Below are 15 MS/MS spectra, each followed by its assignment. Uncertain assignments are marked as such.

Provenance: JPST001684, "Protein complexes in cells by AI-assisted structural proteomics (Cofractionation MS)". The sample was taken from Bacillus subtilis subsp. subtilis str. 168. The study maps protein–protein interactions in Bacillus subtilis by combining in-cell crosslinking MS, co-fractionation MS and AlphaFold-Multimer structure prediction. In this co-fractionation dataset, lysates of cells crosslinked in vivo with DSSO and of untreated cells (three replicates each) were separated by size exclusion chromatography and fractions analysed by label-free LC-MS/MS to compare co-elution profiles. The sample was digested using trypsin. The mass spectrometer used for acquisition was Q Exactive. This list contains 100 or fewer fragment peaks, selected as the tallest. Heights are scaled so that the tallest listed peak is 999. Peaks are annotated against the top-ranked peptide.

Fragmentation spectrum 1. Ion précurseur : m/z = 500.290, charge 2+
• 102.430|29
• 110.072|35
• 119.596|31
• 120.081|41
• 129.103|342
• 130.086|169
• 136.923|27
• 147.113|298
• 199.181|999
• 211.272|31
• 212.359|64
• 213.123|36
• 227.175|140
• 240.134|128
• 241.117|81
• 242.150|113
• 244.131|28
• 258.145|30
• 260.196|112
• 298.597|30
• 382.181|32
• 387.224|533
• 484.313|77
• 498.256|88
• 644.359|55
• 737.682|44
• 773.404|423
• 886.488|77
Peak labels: 147.113: y1, 387.224: y3, 644.359: y5, 773.404: y6, 886.488: y7, 227.175: b2, 484.313: b4, 129.103: y1-H2O, 130.086: y1-NH3, 498.256: y4-H2O, 199.181: a2, 213.123: internal-PE(+14.02)-CO, 240.134: internal-EK-H2O, 241.117: internal-PE(+14.02), 258.145: internal-EK
Best match: LIEKEPE(+14.02)K
Confidence in the match: likely, 75%

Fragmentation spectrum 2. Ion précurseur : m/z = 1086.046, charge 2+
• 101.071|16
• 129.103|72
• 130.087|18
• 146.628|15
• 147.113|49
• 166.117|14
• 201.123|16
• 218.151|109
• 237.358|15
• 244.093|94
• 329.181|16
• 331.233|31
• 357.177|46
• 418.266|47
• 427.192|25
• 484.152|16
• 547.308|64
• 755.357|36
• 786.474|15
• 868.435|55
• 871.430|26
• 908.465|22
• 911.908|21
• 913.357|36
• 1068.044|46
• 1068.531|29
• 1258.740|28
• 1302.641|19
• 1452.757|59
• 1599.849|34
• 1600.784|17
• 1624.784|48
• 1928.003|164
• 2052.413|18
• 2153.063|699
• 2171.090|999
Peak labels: 147.113: y1, 218.151: y2, 331.233: y3, 418.266: y4, 547.308: y5, 755.357: y7, 868.435: y8, 1452.757: y14, 1928.003: y18, 244.093: b2, 357.177: b3, 1624.784: b15, 129.103: y1-H2O, 130.087: y1-NH3, 201.123: y2-NH3, 101.071: a1, 329.181: a3, 2171.090: precursor
Best match: QDLSQFGDSLLVIADESLAK and a sodium ion in place of a proton (+21.982 Da), position not fixed by the fragments
Confidence in the match: probable, 90%

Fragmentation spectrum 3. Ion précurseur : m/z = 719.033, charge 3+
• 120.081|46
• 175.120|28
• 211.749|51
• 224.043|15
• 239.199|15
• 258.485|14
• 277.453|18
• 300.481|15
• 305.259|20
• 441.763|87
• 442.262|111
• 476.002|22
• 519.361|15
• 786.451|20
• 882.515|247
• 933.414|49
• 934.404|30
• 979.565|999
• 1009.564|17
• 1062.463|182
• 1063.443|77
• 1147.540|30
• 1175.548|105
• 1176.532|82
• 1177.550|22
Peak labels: 175.120: y1, 882.515: y8, 441.763: y8++, 979.565: y9, 933.414: b8, 1062.463: b9, 1175.548: b10, 1147.540: a10, 120.081: imm(F), 442.262: y8++ M+1
Best match: VFNREDGDELPPGVNQLVR with an M+1 precursor
Confidence in the match: possible, 50%
Next best: VFN(+0.98)REDGDELPPGVNQLVR - unlikely, 30%
The extra dalton could be deamidation or an isotope peak.

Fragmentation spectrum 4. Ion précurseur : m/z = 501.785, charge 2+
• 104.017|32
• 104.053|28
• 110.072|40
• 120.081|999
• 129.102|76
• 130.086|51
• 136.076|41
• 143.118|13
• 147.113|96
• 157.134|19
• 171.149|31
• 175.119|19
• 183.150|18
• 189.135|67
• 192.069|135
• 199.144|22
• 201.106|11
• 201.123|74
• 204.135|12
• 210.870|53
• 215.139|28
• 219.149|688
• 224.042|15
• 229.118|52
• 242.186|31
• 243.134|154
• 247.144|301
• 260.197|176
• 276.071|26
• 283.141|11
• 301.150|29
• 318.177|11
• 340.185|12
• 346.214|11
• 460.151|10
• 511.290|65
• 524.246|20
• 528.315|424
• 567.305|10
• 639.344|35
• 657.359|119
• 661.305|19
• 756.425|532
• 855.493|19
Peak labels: 175.119: y1, 318.177: y2, 528.315: y4, 657.359: y5, 756.425: y6, 855.493: y7, 247.144: b2, 346.214: b3, 301.150: y2-NH3, 511.290: y4-NH3, 639.344: y5-H2O, 219.149: a2, 171.149: internal-VV-CO, 199.144: internal-VV, 201.123: internal-VE-CO, 229.118: internal-VE, 340.185: internal-EPL, 120.081: imm(F)
Best match: FVVEPLE(+14.02)R
Confidence in the match: likely, 70%
Next best: FVVEPLER(+14.02) - unlikely, 20%
The doubt is over which residue is modified.

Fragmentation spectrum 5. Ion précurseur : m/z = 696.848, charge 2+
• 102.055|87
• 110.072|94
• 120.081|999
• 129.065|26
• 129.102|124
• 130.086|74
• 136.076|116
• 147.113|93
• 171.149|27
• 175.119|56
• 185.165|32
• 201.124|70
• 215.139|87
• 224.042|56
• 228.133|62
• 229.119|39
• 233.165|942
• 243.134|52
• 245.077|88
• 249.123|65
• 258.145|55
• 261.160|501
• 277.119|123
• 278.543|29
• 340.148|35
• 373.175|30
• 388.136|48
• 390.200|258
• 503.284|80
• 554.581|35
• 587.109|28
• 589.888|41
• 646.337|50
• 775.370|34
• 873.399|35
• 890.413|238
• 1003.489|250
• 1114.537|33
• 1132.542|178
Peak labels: 147.113: y1, 646.337: y5, 775.370: y6, 1132.542: y9, 261.160: b2, 390.200: b3, 503.284: b4, 890.413: b7, 1003.489: b8, 129.102: y1-H2O, 130.086: y1-NH3, 258.145: y2-H2O, 373.175: y3-NH3, 873.399: y7-NH3, 1114.537: y9-H2O, 233.165: a2, 201.124: internal-ID-CO, 215.139: internal-EI-CO, 228.133: internal-LN, 229.119: internal-ID, 243.134: internal-EI, 245.077: internal-DE, 249.123: internal-FE-CO, 277.119: internal-FE, 388.136: internal-DEE(+14.02), 102.055: imm(E), 120.081: imm(F)
Best match: LFEIDEE(+14.02)LNEK
Confidence in the match: likely, 65%
Next best: LFEIDEELNE(+14.02)K - unlikely, 20%
The doubt is over which residue is modified.

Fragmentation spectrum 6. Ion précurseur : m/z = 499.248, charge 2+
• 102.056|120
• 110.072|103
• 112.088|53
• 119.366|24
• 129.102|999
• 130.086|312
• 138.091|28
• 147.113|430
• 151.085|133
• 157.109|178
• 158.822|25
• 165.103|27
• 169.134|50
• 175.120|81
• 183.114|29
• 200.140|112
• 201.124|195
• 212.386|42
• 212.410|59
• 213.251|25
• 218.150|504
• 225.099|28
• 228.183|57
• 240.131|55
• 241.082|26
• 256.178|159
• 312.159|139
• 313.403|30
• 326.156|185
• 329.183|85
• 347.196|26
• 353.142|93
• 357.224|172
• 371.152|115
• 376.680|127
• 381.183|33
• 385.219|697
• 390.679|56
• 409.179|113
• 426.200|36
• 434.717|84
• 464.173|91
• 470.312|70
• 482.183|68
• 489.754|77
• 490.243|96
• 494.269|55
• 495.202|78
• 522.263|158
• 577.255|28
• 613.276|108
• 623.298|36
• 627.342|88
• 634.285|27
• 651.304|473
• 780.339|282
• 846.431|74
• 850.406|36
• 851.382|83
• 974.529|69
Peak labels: 147.113: y1, 218.150: y2, 347.196: y3, 256.178: b2, 409.179: b3, 522.263: b4, 651.304: b5, 326.156: b5++, 780.339: b6, 390.679: b6++, 851.382: b7, 426.200: b7++, 129.102: y1-H2O, 130.086: y1-NH3, 200.140: y2-H2O, 201.124: y2-NH3, 329.183: y3-H2O, 634.285: b5-NH3, 228.183: a2, 381.183: a3, 494.269: a4, 490.243: precursor-H2O++, 495.202: internal-VE(+23.96)IE, 102.056: imm(E), 112.088: imm(R-NH3)
Best match: RVEIEEAK and an aluminium ion in place of three protons (+23.958 Da), position not fixed by the fragments
Confidence in the match: probable, 90%

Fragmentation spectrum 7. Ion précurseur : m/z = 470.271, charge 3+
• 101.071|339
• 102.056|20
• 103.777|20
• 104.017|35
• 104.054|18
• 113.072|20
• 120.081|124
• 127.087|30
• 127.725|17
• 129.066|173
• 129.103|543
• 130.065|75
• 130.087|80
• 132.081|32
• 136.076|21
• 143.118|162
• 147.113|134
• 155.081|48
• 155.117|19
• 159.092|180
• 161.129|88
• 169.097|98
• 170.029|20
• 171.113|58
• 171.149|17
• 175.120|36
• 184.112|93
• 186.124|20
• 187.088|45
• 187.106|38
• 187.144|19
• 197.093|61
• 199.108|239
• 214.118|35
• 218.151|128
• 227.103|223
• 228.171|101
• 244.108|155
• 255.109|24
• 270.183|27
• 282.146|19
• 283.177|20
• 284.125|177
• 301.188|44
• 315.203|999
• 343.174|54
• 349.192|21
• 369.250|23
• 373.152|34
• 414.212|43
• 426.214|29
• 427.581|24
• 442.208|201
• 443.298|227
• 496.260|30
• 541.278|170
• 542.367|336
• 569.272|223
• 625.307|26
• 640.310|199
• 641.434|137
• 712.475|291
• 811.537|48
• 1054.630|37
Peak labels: 147.113: y1, 301.188: y3, 443.298: y4, 542.367: y5, 641.434: y6, 712.475: y7, 811.537: y8, 1054.630: y10, 427.581: y12+++, 129.066: b2, 129.103: y1-H2O, 130.087: y1-NH3, 186.124: y2-H2O, 187.106: y2-NH3, 283.177: y3-H2O, 101.071: a2, 270.183: internal-VAV, 284.125: internal-PEG, 343.174: internal-GWV, 369.250: internal-VAVV, 373.152: internal-EGW, 414.212: internal-GWVA, 569.272: internal-PEGWV, 640.310: internal-PEGWVA, 102.056: imm(E), 159.092: imm(W)
Best match: GAPEGWVAVVK(+14.02)PGK
Confidence in the match: probable, 85%
Bond coverage: 9 of 13
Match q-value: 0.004

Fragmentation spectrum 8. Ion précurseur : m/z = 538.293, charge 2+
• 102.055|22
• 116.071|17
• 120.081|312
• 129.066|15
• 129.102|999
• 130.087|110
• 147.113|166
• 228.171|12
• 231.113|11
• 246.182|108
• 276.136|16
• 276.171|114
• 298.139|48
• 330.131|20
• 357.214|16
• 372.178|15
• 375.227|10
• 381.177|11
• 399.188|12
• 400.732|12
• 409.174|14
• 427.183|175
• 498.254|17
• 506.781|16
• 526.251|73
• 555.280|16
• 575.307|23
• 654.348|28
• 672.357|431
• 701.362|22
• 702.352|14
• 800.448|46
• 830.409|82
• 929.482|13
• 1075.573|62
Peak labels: 147.113: y1, 246.182: y2, 375.227: y3, 575.307: y5, 672.357: y6, 800.448: y7, 400.732: y7++, 129.066: b2, 276.136: b3, 701.362: b7, 830.409: b8, 929.482: b9, 129.102: y1-H2O, 130.087: y1-NH3, 228.171: y2-H2O, 357.214: y3-H2O, 654.348: y6-H2O, 276.171: internal-FK, 298.139: internal-PGE(+14.02), 330.131: internal-GE(+14.02)E, 372.178: internal-E(+14.02)EV, 427.183: internal-PGE(+14.02)E, 526.251: internal-PGE(+14.02)EV, 102.055: imm(E), 120.081: imm(F)
Best match: AGFKPGE(+14.02)EVK
Confidence in the match: probable, 85%
Bond coverage: 7 of 9
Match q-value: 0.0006

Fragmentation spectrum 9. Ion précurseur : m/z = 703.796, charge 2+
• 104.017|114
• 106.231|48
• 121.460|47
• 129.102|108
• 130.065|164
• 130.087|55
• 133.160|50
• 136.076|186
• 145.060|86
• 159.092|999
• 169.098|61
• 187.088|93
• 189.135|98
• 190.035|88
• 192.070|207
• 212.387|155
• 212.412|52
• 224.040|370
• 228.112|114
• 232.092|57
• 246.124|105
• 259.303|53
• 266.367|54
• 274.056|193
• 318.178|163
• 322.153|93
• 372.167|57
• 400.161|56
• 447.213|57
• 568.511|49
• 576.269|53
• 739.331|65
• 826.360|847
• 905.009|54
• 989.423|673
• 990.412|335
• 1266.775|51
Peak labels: 189.135: y1, 318.178: y2, 447.213: y3, 576.269: y4, 739.331: y5, 826.360: y6, 989.423: y7, 145.060: b2, 232.092: b3, 400.161: b4-H2O, 136.076: imm(Y), 159.092: imm(W)
Best match: SGSWYSYEEER(+14.02)
Confidence in the match: likely, 65%
Next best: SGSWYSYEEE(+14.02)R - unlikely, 25%
The doubt is over which residue is modified.

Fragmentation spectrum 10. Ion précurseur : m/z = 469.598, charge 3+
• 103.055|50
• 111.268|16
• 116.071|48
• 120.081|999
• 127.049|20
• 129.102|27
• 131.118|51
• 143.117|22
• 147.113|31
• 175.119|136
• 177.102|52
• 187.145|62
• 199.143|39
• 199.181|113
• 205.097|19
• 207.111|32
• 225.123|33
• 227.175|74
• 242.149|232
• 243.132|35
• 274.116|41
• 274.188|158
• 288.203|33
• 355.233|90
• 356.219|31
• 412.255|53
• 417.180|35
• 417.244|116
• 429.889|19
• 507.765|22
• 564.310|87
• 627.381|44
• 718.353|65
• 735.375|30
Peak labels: 175.119: y1, 274.188: y2, 417.244: y3, 564.310: y4, 735.375: y6, 242.149: b2, 355.233: b3, 718.353: y6-NH3, 225.123: b2-NH3, 177.102: internal-GF-CO, 199.181: internal-LI-CO, 205.097: internal-GF, 227.175: internal-LI, 243.132: internal-E(+14.02)V, 412.255: internal-QLIG, 120.081: imm(F)
Best match: IQLIGFGNFE(+14.02)VR
Confidence in the match: probable, 90%
Bond coverage: 7 of 11
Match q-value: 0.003

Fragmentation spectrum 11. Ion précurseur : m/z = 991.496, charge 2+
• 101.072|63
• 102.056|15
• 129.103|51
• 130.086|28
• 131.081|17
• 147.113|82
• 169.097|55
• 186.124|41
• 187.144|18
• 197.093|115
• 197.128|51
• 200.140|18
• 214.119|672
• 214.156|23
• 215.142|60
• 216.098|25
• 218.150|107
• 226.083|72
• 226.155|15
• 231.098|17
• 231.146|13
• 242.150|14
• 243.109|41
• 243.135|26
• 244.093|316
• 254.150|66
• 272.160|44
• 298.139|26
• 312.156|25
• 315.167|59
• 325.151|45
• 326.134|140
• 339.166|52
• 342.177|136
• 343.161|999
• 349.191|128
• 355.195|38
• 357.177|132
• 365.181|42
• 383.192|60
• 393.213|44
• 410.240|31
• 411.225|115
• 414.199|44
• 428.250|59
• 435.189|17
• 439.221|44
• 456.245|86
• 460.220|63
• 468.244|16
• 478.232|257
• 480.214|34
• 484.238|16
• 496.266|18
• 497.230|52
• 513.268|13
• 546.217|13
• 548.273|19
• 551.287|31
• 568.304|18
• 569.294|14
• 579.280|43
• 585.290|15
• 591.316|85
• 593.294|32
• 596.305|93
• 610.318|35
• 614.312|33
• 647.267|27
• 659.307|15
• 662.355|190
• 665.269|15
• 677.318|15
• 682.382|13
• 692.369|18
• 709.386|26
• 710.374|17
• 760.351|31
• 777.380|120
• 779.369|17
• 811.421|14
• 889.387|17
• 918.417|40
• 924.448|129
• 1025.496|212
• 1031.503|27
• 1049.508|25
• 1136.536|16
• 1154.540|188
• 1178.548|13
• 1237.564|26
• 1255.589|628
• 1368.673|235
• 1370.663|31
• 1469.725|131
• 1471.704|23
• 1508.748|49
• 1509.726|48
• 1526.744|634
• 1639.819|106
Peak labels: 147.113: y1, 218.150: y2, 349.191: y3, 478.232: y4, 591.316: y5, 662.355: y6, 777.380: y7, 924.448: y8, 1025.496: y9, 1154.540: y10, 1255.589: y11, 1368.673: y12, 1469.725: y13, 1526.744: y14, 1639.819: y15, 214.119: b2, 343.161: b3, 456.245: b4, 513.268: b5, 614.312: b6, 129.103: y1-H2O, 130.086: y1-NH3, 200.140: y2-H2O, 460.220: y4-H2O, 760.351: y7-NH3, 1136.536: y10-H2O, 1509.726: y14-NH3, 197.093: b2-NH3, 325.151: b3-H2O, 326.134: b3-NH3, 439.221: b4-NH3, 596.305: b6-H2O, 709.386: b7-H2O, 710.374: b7-NH3, 811.421: b8-NH3, 186.124: a2, 315.167: a3, 428.250: a4, 216.098: internal-NQ(+0.98)-CO, 231.098: internal-TE, 243.135: internal-Q(+0.98)I, 244.093: internal-NQ(+0.98), 254.150: internal-IGT-H2O, 272.160: internal-IGT, 357.177: internal-NQ(+0.98)I, 414.199: internal-NQ(+0.98)IG, 435.189: internal-TFDA, 102.056: imm(E)
Best match: VNQ(+0.98)IGTLTETFDAIEMAK
Confidence in the match: probable, 95%
Bond coverage: 16 of 17
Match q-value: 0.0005

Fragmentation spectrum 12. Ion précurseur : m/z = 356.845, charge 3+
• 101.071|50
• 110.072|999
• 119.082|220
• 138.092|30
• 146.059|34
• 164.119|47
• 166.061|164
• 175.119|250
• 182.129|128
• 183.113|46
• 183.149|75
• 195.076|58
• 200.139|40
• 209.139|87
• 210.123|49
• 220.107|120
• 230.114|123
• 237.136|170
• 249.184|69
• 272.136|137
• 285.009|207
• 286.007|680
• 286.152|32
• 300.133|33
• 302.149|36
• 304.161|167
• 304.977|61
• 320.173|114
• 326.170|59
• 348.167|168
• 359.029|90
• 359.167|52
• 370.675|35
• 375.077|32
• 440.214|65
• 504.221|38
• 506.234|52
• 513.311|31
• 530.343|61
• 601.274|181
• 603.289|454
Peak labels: 175.119: y1, 304.161: y2, 506.234: y3, 603.289: y4, 302.149: y4++, 370.675: y5++, 230.114: b2, 286.152: y2-H2O, 101.071: imm(Q), 110.072: imm(H)
Best match: TQVHPW(+15.99)ER
Confidence in the match: likely, 75%

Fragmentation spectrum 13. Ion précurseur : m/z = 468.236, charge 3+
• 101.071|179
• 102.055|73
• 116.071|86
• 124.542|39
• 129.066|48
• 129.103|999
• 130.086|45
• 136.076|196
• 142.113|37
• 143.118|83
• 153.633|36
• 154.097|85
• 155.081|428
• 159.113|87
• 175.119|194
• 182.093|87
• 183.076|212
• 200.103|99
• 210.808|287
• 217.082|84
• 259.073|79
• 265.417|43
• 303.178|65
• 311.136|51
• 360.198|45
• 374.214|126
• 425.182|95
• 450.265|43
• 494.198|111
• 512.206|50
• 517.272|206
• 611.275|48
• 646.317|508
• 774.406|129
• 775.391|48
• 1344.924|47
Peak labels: 175.119: y1, 303.178: y2, 374.214: y3, 517.272: y4, 646.317: y5, 774.406: y6, 200.103: b2, 182.093: b2-H2O, 183.076: b2-NH3, 311.136: b3-NH3, 425.182: b4-H2O, 512.206: b5-H2O, 611.275: b6-H2O, 101.071: a1, 102.055: imm(E)
Best match: QAQDSVKEE(+14.02)AQR
Confidence in the match: probable, 90%
Bond coverage: 7 of 11
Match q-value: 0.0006

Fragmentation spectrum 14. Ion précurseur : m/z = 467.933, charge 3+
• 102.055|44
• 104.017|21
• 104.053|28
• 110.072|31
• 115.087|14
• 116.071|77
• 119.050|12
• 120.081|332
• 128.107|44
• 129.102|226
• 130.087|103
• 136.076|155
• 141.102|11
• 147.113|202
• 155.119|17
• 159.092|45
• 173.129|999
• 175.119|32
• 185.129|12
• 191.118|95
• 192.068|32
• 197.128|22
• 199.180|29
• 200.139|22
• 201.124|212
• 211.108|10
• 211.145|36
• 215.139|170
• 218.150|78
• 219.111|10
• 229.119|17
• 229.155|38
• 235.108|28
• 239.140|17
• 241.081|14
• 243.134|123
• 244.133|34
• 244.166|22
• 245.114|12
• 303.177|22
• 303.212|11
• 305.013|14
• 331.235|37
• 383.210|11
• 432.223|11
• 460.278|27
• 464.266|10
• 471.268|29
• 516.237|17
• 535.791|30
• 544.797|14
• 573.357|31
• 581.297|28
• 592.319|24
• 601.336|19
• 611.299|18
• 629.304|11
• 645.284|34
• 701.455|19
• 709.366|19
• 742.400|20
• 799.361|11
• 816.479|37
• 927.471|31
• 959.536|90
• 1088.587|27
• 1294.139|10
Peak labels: 147.113: y1, 218.150: y2, 331.235: y3, 460.278: y4, 573.357: y5, 701.455: y6, 816.479: y7, 959.536: y8, 1088.587: y9, 544.797: y9++, 601.336: y10++, 201.124: b2, 129.102: y1-H2O, 130.087: y1-NH3, 200.139: y2-H2O, 471.268: y8-H2O++, 535.791: y9-H2O++, 173.129: a2, 185.129: internal-LA, 215.139: internal-LE-CO, 243.134: internal-LE, 102.055: imm(E)
Best match: SLLEE(+14.02)DKIELAK
Confidence in the match: likely, 80%
Next best: SLLEED(+14.02)KIELAK - unlikely, 5%
The doubt is over which residue is modified.

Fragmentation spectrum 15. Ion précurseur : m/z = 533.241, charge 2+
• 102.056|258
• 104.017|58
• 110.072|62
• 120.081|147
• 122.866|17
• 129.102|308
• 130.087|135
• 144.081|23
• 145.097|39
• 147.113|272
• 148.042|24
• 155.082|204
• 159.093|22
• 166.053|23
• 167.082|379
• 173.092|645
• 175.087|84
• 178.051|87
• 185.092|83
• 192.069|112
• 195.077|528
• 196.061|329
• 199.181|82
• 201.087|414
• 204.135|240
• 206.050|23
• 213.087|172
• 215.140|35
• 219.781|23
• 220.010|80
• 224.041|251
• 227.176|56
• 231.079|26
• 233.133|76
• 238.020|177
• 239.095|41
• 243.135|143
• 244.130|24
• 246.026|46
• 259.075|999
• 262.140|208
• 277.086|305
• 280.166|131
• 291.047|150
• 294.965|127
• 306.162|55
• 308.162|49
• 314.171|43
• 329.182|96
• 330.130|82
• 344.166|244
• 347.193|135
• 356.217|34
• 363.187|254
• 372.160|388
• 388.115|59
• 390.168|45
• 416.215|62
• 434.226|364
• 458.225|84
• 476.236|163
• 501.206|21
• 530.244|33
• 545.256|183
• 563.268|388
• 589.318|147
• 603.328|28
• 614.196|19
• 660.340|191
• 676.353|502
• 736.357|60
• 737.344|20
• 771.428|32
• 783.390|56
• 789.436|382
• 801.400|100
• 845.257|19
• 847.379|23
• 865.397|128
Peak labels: 147.113: y1, 204.135: y2, 347.193: y3, 476.236: y4, 589.318: y5, 736.357: y6, 865.397: y7, 201.087: b2, 330.130: b3, 129.102: y1-H2O, 130.087: y1-NH3, 329.182: y3-H2O, 458.225: y4-H2O, 801.400: y7-CH4SO, 173.092: a2, 372.160: internal-EM(+15.99)I-H2O, 390.168: internal-EM(+15.99)I, 102.056: imm(E)
Best match: AEEM(+15.99)IEE(+14.02)GK
Confidence in the match: probable, 90%
Bond coverage: 7 of 8
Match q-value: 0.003